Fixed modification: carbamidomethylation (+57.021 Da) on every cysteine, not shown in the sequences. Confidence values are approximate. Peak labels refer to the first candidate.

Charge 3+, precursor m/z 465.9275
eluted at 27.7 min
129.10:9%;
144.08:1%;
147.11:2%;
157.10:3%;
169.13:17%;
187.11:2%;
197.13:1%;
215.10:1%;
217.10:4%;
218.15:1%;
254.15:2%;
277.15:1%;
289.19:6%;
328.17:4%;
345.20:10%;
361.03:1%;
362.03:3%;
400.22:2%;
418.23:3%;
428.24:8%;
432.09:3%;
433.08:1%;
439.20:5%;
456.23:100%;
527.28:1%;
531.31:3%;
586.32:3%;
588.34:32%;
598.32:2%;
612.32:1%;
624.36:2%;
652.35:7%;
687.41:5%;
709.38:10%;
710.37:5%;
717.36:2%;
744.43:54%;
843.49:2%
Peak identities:
  147.11 y_1
  218.15 y_2
  289.19 y_3
  418.23 y_4
  531.31 y_5
  588.34 y_6
  687.41 y_7
  744.43 y_8
  843.49 y_9
  328.17 b_3
  456.23 b_4
  277.15 b_5²⁺
  652.35 b_6
  709.38 b_7
  129.10 y_1-H2O
  400.22 y_4-H2O
  439.20 b_4-NH3
  428.24 a_4
  624.36 a_6
  157.10 internal VG
  169.13 internal PV-CO
  197.13 internal PV
  254.15 internal PVG
Candidate: RGNQPVGVGLEAAK
Est. probability: 99%
Modifications: none
Elemental formula: C59H102N20O19
Theoretical neutral mass: 1394.7630 Da
Precursor error: -1.7 ppm
Explained intensity: 87%
Bond coverage: 11 of 13
From protein: Thrombospondin-2 (THBS2, P35442)
Location: 627-640
Species: Homo sapiens
Stretches of unproven order: R1-N3

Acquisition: Biological source: Homo sapiens. The experiment used HCD for fragmentation.